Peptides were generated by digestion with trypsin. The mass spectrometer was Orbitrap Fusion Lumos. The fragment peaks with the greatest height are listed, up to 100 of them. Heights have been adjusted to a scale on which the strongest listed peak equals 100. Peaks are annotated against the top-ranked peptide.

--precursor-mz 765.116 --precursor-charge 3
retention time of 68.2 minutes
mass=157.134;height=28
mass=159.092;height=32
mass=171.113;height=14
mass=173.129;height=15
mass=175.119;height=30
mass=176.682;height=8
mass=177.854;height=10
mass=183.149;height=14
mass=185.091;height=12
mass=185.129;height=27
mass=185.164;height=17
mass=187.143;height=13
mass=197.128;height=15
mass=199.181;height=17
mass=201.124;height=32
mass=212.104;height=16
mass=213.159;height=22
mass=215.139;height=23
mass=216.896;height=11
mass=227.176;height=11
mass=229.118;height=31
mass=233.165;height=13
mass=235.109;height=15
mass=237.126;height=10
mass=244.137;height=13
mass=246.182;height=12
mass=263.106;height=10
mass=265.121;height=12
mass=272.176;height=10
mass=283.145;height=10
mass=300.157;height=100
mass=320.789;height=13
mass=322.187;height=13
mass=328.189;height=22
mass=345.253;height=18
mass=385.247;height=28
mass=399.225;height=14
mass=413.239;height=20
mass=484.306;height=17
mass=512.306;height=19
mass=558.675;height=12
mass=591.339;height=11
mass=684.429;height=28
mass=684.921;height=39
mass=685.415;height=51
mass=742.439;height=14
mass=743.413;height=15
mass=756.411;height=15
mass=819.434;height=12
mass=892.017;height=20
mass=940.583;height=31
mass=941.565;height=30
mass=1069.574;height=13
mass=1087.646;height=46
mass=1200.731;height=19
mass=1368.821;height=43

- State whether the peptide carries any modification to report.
  No, nothing to report.

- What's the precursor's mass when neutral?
  Taking the proton mass 1.00728 off the m/z and then multiplying by 3 gives 2292.326 Da.

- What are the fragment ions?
  300.157 = b3 | 1087.646 = y10 | 1368.821 = y13 | 684.921 = y13++ | 159.092 = Imm-W | 201.124 = internal-DL-CO | 940.583 = y9 | 229.118 = internal-DL | 385.247 = a4 | 684.429 = y6 | 157.134 = a2 | 185.129 = b2 | 213.159 = internal-LV | 328.189 = internal-DLV | 413.239 = b4 | 512.306 = b5 | 1200.731 = y11 | 345.253 = y3 | 185.164 = internal-LV-CO | 212.104 = internal-NP | 173.129 = y3++ | 399.225 = internal-ADLV | 246.182 = y2

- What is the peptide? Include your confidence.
  LADLVLWNPALFGAKPEIVVK
P(correct): 0.99